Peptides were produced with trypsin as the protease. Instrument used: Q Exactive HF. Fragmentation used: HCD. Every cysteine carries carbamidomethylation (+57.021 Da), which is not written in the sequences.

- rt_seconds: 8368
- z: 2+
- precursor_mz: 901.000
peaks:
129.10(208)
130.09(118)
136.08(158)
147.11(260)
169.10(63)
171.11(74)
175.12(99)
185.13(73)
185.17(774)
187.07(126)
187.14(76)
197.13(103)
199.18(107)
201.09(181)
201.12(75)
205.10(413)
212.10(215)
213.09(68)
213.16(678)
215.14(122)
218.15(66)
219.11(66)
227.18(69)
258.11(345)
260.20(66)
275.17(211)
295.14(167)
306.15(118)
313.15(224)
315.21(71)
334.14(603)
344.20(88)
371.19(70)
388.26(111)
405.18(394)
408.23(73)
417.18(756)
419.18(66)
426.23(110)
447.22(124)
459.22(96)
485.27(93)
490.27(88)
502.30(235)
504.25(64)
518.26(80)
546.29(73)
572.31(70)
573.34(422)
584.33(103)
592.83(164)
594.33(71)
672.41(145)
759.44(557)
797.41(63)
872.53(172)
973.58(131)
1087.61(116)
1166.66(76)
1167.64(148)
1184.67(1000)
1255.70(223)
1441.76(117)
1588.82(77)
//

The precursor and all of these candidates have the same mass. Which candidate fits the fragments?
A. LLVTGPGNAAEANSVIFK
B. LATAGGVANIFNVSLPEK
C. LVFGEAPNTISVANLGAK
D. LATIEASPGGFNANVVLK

C

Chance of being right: 99%
What each peak is: y12 = 1184.67 | a2 = 185.17 | b2 = 213.16 | FGE internal = 334.14 | y8 = 759.44 | y6 = 573.34 | FG internal = 205.10 | FGEA internal = 405.18 | GEA internal = 258.11 | y1 = 147.11 | y5 = 502.30 | PNT internal = 313.15 | y13 = 1255.70 | PN internal = 212.10 | y3 = 275.17 | y1-H2O = 129.10 | EA internal = 201.09 | y9 = 872.53 | PNT-H2O internal = 295.14 | y12^2 = 592.83 | y12-NH3 = 1167.64 | y7 = 672.41 | y10 = 973.58 | GE internal = 187.07 | TI internal = 215.14 | y1-NH3 = 130.09 | y15 = 1441.76 | y11 = 1087.61 | y4 = 388.26 | PNTI internal = 426.23 | y12-NH3^2 = 584.33 | TI-H2O internal = 197.13 | y5-NH3 = 485.27 | y12-H2O = 1166.66 | TI-CO internal = 187.14 | y2-NH3 = 201.12 | VA internal = 171.11 | b5 = 546.29 | y2 = 218.15 | AP internal = 169.10